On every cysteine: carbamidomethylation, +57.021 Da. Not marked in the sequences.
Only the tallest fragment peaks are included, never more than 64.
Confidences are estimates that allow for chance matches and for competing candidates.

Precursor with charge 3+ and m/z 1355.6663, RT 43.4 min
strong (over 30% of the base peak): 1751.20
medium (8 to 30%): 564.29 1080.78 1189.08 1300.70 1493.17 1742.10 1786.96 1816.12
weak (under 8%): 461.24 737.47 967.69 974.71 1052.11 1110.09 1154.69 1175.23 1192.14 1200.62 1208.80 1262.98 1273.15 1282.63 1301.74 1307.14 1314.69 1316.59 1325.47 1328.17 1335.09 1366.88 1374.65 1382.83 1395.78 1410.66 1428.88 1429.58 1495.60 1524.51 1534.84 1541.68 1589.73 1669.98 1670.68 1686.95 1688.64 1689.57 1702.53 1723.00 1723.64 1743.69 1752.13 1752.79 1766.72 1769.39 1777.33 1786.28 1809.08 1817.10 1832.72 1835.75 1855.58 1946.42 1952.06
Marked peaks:
1080.78 y(10)
1208.80 y(11) +K
1410.66 y(13) +SD
1751.20 y(31)^2
1786.96 y(32)^2 +A
1855.58 y(33)^2 +H
564.29 b(5)
1300.70 b(12)
1189.08 b(21)^2
1328.17 b(23)^2 +FM
1493.17 b(26)^2 +SDK
1766.72 b(31)^2
1816.12 b(32)^2 +V
1742.10 y(31)-H2O^2
1282.63 b(12)-H2O
1301.74 b(12) 13C
Hits:
#1 KVQHAPPEMGPQPCAEASWQFFMSDKPLHLSVSLSK, probability 0.99
Molecular formula: C182H278N48O52S3 | Calculated monoisotopic mass: 4063.9747 Da | Explained intensity: 54% | Backbone bonds with an ion: 10 of 35 | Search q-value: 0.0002 | Protein: S-arrestin (Sag, P15887) | Residues: 177-212 | Residues the ladder does not order: K1-Q3, P6-Q12, P13-F21, F22-M23, S24-D25, P27-S31, S33-K36

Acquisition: Taxonomy: Rattus norvegicus. Sample conditions: strain: Brown Norway; material: retina. Proteins were proteolysed with trypsin. Source instrument: LTQ Orbitrap Velos. Fragment masses are of low resolution, good to about 0.5 m/z.